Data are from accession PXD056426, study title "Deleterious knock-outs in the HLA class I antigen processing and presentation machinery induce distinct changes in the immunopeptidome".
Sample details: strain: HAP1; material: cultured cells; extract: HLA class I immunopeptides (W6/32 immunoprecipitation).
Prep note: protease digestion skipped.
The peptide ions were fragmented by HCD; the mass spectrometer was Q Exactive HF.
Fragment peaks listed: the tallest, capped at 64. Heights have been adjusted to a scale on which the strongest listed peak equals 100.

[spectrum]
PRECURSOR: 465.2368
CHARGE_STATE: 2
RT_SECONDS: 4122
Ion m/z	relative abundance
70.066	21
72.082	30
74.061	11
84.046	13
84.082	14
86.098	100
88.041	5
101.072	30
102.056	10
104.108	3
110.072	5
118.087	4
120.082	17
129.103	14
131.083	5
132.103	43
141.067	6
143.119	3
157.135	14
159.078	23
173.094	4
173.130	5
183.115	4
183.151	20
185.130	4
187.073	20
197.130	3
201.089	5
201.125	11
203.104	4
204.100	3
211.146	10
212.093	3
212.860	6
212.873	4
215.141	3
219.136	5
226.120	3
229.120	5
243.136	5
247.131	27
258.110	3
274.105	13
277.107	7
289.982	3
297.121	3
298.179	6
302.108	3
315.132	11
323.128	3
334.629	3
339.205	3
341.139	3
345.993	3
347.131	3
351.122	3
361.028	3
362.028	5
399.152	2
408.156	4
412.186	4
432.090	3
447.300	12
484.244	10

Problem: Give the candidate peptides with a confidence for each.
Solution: GEQPISADL
Certainty: near certain, 99%

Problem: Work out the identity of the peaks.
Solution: 70.07 -> P immonium, 84.05 -> E-18 immonium, 86.10 -> L/I immonium, 88.04 -> D immonium, 101.07 -> Q immonium, 102.06 -> E immonium, 132.10 -> y1, 159.08 -> a2, 173.13 -> internal IS-28, 183.12 -> internal IS-18, 183.15 -> internal PI-28, 187.07 -> b2, 201.13 -> internal IS, 211.15 -> internal PI, 226.12 -> internal QP, 229.12 -> y2-18, 247.13 -> y2, 258.11 -> internal EQ, 274.11 -> internal SAD, 297.12 -> b3-18, 298.18 -> internal PIS, 315.13 -> b3, 339.21 -> internal QPI, 412.19 -> b4, 484.24 -> internal PISAD

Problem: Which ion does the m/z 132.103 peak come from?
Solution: m/z 132.103 is due to y1, that is, the last residue (L), charge 1+.

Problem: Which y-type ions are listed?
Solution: y1 and y2.

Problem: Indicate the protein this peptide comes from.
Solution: Son of sevenless homolog 2 (SOS2, Q07890), residues 664 to 672.

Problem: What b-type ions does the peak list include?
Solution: b2, b3 and b4.